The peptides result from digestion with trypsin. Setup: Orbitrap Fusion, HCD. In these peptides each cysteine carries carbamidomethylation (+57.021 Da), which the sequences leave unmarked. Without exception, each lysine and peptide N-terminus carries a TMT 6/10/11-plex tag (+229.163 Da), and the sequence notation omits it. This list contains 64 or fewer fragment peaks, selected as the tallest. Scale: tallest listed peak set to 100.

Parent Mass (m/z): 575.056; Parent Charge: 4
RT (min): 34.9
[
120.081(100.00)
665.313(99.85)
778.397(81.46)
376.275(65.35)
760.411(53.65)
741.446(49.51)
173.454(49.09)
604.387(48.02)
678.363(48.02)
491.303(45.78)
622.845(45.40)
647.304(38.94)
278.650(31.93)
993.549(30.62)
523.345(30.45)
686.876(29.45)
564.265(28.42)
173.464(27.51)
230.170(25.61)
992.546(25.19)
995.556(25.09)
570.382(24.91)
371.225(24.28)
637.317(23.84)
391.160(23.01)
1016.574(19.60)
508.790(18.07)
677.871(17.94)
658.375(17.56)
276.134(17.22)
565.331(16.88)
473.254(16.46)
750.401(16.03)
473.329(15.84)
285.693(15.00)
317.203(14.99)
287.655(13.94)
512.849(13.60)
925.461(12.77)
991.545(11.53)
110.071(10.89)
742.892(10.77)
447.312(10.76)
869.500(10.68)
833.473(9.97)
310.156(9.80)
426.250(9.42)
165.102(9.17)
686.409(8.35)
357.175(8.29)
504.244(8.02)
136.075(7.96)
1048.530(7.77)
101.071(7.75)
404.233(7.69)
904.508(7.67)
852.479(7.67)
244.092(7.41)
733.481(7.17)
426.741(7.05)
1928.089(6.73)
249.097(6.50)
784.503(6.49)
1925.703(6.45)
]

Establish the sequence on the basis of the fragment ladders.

In neutral form, the 4+ precursor at m/z 575.056 has a mass of 2296.195 Da.

y ladder from the C-terminus, baseline water + proton = 19.018:
y1 376.275: +357.257 = K(+229.16)
y2 491.303: +115.028 = D
y3 604.387: +113.084 = L/I
y4 741.446: +137.059 = H
y5 869.500: +128.054 = Q
y6 1016.574: +147.074 = F
Delta mass, final y ion to intact peptide (MH+): 1280.63 = residues not identified by this step

Beginning at a proton (1.007), read the b ions from the N-terminus:
b1 317.203: +316.196 = S with the terminal +229.16
b2 404.233: +87.030 = S
b3 564.265: +160.032 = C(+57.02)
b4 665.313: +101.048 = T
b5 778.397: +113.084 = L/I
b6 925.461: +147.064 = F

Between the cleavages of b 925.461 and y 1016.574, by the precursor mass: 356.17 = residues not identified by this step

That gives SSCTLF<gap 356.17>FQHLDK; these steps do not settle the rest. I and L are not distinguished.

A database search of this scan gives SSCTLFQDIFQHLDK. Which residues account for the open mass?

QDI weighs 356.170, for the gap of 356.17.
Peptide mass: 2296.193 Da (calculated).

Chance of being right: 99%
Peak labels: 101.071 (imm Q); 110.071 (imm H); 120.081 (imm F); 230.170 (whole tag); 244.092 (int(QD)); 276.134 (int(FQ)); 317.203 (b1); 357.175 (int(QDI)); 371.225 (y4 2+); 376.275 (y1); 391.160 (int(FQD)); 404.233 (b2); 426.250 (y5-H2O 2+); 426.741 (y5-NH3 2+); 491.303 (y2); 504.244 (int(LFQD)); 508.790 (y6 2+); 564.265 (b3); 565.331 (y7 2+); 604.387 (y3); 622.845 (y8 2+); 637.317 (a4); 647.304 (b4-H2O); 665.313 (b4); 677.871 (y9-H2O 2+); 678.363 (y9-NH3 2+); 686.876 (y9 2+); 741.446 (y4); 750.401 (a5); 760.411 (y10 2+); 778.397 (b5); 852.479 (y5-NH3); 869.500 (y5); 925.461 (b6); 1016.574 (y6)